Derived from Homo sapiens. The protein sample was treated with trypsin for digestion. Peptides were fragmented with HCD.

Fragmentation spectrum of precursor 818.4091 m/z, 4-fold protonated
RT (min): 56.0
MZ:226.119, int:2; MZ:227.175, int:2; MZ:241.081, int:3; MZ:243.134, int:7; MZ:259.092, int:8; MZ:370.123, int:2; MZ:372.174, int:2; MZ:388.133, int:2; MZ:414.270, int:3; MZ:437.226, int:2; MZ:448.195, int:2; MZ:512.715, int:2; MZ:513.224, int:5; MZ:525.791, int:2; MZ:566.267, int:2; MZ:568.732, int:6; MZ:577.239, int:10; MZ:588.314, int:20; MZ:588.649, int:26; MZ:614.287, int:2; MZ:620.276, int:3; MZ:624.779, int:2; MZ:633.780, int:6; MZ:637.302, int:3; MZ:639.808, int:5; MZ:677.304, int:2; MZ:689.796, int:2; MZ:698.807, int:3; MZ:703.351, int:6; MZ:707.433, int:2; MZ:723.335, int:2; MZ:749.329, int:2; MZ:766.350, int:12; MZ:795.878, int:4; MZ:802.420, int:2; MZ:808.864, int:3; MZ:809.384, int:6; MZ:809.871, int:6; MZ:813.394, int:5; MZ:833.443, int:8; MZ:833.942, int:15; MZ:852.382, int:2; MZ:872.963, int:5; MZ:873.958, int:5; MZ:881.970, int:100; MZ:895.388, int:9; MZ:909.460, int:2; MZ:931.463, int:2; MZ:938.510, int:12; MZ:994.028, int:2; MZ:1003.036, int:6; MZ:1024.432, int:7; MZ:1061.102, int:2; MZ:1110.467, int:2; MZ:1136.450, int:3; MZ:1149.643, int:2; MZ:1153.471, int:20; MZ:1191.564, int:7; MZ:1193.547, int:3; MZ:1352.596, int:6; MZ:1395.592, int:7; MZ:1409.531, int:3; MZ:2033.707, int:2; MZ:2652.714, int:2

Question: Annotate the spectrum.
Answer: [(414.270, "y4"), (707.433, "y6 +HR"), (1149.643, "y12"), (833.443, "y16^2"), (881.970, "y17^2 +P"), (588.314, "y17^3"), (938.510, "y18^2 +I"), (1003.036, "y19^2 +E"), (437.226, "b3 +[+43.0058]-HQK"), (566.267, "b4 +E"), (637.302, "b5 +A"), (766.350, "b6 +E"), (895.388, "b7 +E"), (448.195, "b7^2"), (1024.432, "b8 +E"), (512.715, "b8^2"), (1153.471, "b9 +E"), (577.239, "b9^2"), (633.780, "b10^2 +L"), (1395.592, "b11 +E"), (872.963, "y17-H2O^2"), (994.028, "y19-H2O^2"), (620.276, "b5-NH3"), (749.329, "b6-NH3"), (1136.450, "b9-NH3"), (568.732, "b9-NH3^2"), (624.779, "b10-H2O^2"), (689.796, "b11-NH3^2"), (226.119, "int. PQ"), (241.081, "int. EE-H2O"), (243.134, "int. EL"), (259.092, "int. EE"), (370.123, "int. EEE-H2O"), (372.174, "int. EEL"), (388.133, "int. EEE"), (614.287, "int. PPQYQ"), (588.649, "y17^3 iso1"), (833.942, "y16^2 iso1")]

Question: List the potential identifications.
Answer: [+43.0058]-HQKEAEEEELEIPPQYQAGGSGIHRPVAK
Conf.: very high
Runners-up: none found

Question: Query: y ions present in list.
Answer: y4, y6, y12, y16, y17, y18 and y19.

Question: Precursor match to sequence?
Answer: The error is +0.2 ppm relative to the theoretical m/z of 818.4089.